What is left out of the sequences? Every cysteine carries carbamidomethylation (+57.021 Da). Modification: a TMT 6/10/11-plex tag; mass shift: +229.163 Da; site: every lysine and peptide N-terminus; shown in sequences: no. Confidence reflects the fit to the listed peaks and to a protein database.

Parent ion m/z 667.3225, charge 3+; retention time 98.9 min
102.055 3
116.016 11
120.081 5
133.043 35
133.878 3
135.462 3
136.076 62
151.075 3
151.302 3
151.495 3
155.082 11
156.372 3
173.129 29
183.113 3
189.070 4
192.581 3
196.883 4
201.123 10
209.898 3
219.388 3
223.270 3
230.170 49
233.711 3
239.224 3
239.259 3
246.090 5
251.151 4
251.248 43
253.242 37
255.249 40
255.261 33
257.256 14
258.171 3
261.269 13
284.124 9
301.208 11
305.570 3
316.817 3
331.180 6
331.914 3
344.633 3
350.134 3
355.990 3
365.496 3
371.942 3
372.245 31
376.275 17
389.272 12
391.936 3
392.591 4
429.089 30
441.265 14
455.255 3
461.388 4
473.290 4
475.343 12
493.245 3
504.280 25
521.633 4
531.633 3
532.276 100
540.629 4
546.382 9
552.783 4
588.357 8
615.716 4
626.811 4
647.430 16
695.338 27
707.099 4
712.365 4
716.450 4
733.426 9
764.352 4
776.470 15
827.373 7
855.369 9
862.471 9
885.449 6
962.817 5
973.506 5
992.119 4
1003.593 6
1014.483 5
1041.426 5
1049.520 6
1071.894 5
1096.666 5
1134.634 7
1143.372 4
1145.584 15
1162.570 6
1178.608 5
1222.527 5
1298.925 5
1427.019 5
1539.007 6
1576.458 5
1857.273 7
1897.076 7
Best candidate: AACYCPGEEKDEL
Assignment confidence: 99%
Elemental formula: C79[13C]8H136N18[15N]2O29S2 | Precursor mass error: +1.2 ppm | Intensity explained: 40% | Backbone bonds with an ion: 7 of 12 | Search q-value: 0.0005 | Protein: Group XIIB secretory phospholipase A2-like protein (A0A3Q2CL93) | Location: 199-211 | Organism: Cyprinodon variegatus | Measured neutral mass: 1998.946 Da
Assignments: immonium E (102.055); immonium C(cam) (133.043); immonium Y (136.076); cleaved tag (230.170); internal PGE (284.124); b1 (301.208); b2 (372.245); a3 (504.280); b3 (532.276); b4 (695.338); y4 (733.426); a5 (827.373); b5 (855.369); y5 (862.471); internal PGEEKD (885.449); y6-H2O (973.506); y8 (1145.584)

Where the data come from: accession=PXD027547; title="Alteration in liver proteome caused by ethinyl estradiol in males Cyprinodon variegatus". The sample was prepared from Cyprinodon variegatus. Sample conditions: run type: fraction series; material: liver; sex: male; TMT mix: 5 ethinyl estradiol 100 ng/L pools and 5 solvent control (DMSO) pools; time: 7 days exposure. Digestion enzyme: trypsin. Acquired on LTQ Orbitrap Elite.